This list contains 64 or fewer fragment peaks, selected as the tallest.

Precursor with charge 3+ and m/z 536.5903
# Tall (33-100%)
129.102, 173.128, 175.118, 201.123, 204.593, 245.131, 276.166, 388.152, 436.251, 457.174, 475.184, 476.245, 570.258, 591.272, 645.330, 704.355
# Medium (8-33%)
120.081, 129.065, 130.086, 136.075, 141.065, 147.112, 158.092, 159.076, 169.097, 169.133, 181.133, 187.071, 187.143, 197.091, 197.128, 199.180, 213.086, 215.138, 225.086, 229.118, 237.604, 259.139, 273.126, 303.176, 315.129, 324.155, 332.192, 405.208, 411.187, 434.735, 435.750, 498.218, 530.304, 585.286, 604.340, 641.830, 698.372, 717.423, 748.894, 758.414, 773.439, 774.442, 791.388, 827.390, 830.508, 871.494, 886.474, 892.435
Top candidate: [Acetyl]-MVDSLQTSLDAETR (90%)
Modifications: acetylation on the N-terminus; Precursor mass error: -1.1 ppm; Bonds covered: 11 of 13; Precursor neutral mass: 1606.749 Da
Labelled peaks: y1-NH3+ 158.092, y1+ 175.118, a2+ 245.131, y2-NH3+ 259.139, b2+ 273.126, y2+ 276.166, b3+ 388.152, y3+ 405.208, b4-H2O+ 457.174, b4+ 475.184, y4+ 476.245, b5-H2O+ 570.258, y5+ 591.272, y6+ 704.355, y7+ 791.388, y8+ 892.435

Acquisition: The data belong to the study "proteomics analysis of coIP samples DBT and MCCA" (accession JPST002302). This sample is of Mus musculus origin. Recorded for this sample: genotype: wild type; treatment: anti-MCCA antibody pull-down. The proteins underwent trypsin digestion. Spectra from Q Exactive, fragmentation method HCD.